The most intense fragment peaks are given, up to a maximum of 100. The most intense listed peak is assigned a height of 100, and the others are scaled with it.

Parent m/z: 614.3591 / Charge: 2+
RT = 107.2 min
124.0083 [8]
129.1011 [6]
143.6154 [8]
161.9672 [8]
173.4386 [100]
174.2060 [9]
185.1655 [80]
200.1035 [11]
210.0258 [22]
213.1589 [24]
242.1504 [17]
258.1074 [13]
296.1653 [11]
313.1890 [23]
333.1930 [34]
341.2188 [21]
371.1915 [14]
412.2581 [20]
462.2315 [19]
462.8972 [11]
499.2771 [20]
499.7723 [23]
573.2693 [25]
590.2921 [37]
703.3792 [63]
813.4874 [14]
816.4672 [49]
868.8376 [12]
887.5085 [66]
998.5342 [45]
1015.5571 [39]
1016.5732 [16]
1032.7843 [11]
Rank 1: VIQAIIQEWK
ID confidence: confident
Close rivals: -
Modifications: none
Molecular formula: C58H94N14O15
Theoretical neutral mass: 1226.7023 Da
Mass error: +1.1 ppm
Share of listed intensity explained: 74%
Bonds covered: 7 of 9
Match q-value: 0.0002
Organism: Mus musculus
Interpreted peaks: 129.1011 [y1-H2O] | 185.1655 [a2] | 200.1035 [int QA] | 213.1589 [b2] | 242.1504 [int IQ] | 258.1074 [int QE] | 313.1890 [int IQA] | 333.1930 [y2] | 341.2188 [b3] | 371.1915 [int IQE] | 412.2581 [b4] | 462.2315 [y3] | 499.2771 [y8-H2O++] | 499.7723 [y8-NH3++] | 573.2693 [y4-NH3] | 590.2921 [y4] | 703.3792 [y5] | 816.4672 [y6] | 887.5085 [y7] | 998.5342 [y8-NH3] | 1015.5571 [y8]

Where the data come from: The sample material stems from Mus musculus. Experimental condition: material: testis lysate; treatment: SLX/SLXL1 antibody immunoprecipitation. Enzymatic digestion was performed using trypsin. Frag. method: HCD.